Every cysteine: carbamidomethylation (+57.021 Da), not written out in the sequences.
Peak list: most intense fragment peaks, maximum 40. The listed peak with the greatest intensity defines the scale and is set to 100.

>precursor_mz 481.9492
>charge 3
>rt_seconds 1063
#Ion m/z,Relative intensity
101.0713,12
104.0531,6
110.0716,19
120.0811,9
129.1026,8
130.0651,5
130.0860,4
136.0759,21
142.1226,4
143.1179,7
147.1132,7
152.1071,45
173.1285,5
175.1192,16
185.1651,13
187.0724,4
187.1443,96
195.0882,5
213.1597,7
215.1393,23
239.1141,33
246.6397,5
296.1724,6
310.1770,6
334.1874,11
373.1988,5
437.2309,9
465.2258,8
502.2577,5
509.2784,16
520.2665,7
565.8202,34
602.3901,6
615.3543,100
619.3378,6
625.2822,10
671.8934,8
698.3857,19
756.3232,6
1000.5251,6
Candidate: TLVLYRPTK(+68.03)ER
Chance of being right: 99%
Elemental formula: C66H110N18O18
Calculated mass: 1442.8245 Da
Precursor mass error: +0.8 ppm
Bond coverage: 6 of 10
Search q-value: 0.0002
Protein: RNA-binding protein YhbY (yhbY, P0AGK6)
Organism: Escherichia coli
Neutral mass: 1442.826 Da
Identified fragments: y1 = 175.1192, y5 = 698.3857, y7^2+ = 509.2784, y8^2+ = 565.8202, y9^2+ = 615.3543, y10^2+ = 671.8934, b2 = 215.1393, y7-NH3 = 1000.5251, a2 = 187.1443, int LV-CO = 185.1651, int LV = 213.1597, imm. Y = 136.0759

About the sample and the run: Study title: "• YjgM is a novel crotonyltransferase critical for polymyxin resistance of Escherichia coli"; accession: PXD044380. The sample is from Escherichia coli. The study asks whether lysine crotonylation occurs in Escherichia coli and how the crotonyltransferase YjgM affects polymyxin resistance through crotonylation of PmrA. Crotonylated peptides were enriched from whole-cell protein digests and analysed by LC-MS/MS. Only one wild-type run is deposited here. Sample conditions: material: whole-cell protein; genotype: wild type; extract: crotonyl-lysine peptide enrichment. Protease for the digest: trypsin. Acquisition: HCD on Q Exactive.